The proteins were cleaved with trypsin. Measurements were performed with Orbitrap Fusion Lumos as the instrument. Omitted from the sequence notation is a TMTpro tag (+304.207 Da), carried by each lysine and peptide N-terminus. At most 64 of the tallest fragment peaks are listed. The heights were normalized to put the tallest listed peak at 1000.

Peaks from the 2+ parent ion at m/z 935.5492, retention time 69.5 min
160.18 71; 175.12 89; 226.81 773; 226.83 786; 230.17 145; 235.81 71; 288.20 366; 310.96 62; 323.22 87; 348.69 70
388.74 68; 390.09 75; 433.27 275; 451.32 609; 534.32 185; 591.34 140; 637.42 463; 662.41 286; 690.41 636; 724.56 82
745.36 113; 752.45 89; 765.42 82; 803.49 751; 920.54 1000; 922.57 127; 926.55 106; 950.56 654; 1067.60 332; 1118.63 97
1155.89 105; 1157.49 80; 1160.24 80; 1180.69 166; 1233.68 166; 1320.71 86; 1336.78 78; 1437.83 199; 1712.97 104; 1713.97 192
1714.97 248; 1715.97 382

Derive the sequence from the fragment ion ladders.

The precursor at m/z 935.5492 with charge 2+ has a neutral mass of 1869.084 Da.

y ions in order from the C-terminus, measured from water plus a proton (19.018):
y1 451.32: +432.30 = K(+304.21)
y3 637.42: +186.10 = maybe S + V; order not shown
y4 752.45: +115.03 = D
y6 920.54: +168.09 = maybe A + P; order not shown
y7 1067.60: +147.06 = F
y8 1180.69: +113.09 = L/I
y ion 1336.78: +156.09 = maybe R, or G + V; order not shown
y ion 1437.83: +101.05 = T
Last y -> MH+ (whole peptide): 432.26 = Q with the terminal +304.21

The b ladder begins at 1.007 (a proton) and is read from the N-terminus:
b1 433.27: +432.26 = Q with the terminal +304.21
b2 534.32: +101.05 = T
b3 591.34: +57.02 = G
b4 690.41: +99.07 = V
b5 803.49: +113.08 = L/I
b6 950.56: +147.07 = F
b ion 1233.68: +283.12 = maybe P + W; order not shown
b ion 1320.71: +87.03 = S
From the last b ion to the whole peptide (MH+ - H2O): 531.37 = maybe K(+304.21) + V; order not shown

The complement of y 451.32 lies 99.07 from b 1320.71: V

Together the steps give QTGVLF<gap 168.09>DSVK, with each open stretch written as its mass. L stands for leucine or isoleucine, which have the same mass.

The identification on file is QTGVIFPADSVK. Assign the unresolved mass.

Gap 168.09 -> PA (168.090)
Whole peptide: calculated 1869.086 Da, measured 1869.084.

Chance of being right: 99%
Fragment annotation:
m/z 433.27: b1
m/z 451.32: y1
m/z 534.32: b2
m/z 591.34: b3
m/z 637.42: y3
m/z 662.41: a4
m/z 690.41: b4
m/z 752.45: y4
m/z 803.49: b5
m/z 920.54: y6
m/z 922.57: a6
m/z 926.55: precursor-H2O 2+
m/z 950.56: b6
m/z 1067.60: y7
m/z 1180.69: y8
m/z 1233.68: b9
m/z 1320.71: b10
m/z 1336.78: y10
m/z 1437.83: y11